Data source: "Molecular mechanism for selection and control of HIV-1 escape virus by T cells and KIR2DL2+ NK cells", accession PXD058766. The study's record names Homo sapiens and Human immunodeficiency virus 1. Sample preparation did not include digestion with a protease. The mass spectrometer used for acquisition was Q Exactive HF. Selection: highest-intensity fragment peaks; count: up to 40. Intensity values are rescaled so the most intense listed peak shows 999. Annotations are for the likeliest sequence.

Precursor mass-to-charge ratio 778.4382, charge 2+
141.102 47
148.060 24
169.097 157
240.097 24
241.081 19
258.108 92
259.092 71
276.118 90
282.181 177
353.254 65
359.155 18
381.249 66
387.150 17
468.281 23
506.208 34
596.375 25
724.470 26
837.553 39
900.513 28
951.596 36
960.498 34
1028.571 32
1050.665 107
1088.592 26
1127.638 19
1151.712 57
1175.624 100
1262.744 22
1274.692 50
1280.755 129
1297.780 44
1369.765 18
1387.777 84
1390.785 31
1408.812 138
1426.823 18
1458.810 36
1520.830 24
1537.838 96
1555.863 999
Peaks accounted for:
148.060  y1
276.118  y2
506.208  y4
960.498  y8
1088.592  y9
1175.624  y10
1274.692  y11
1387.777  y12
1458.810  y13
169.097  b2
282.181  b3
381.249  b4
468.281  b5
596.375  b6
724.470  b7
837.553  b8
951.596  b9
1050.665  b10
1151.712  b11
1280.755  b12
1408.812  b13
258.108  y2-H2O
259.092  y2-NH3
387.150  y3-H2O
1369.765  y12-H2O
1262.744  b12-H2O
141.102  a2
353.254  a4
1555.863  prec
359.155  int(TEQ)
Rank 1: PALVSKKLNVTEQE (99%)
Formula: C68H118N18O23
Mass error: +0.1 ppm
Bond coverage: 13 of 13
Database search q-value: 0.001
Protein match: Alpha-enolase (ENO1, P06733)
Location: 75-88
Species: Homo sapiens
Residues whose order the peaks leave open: none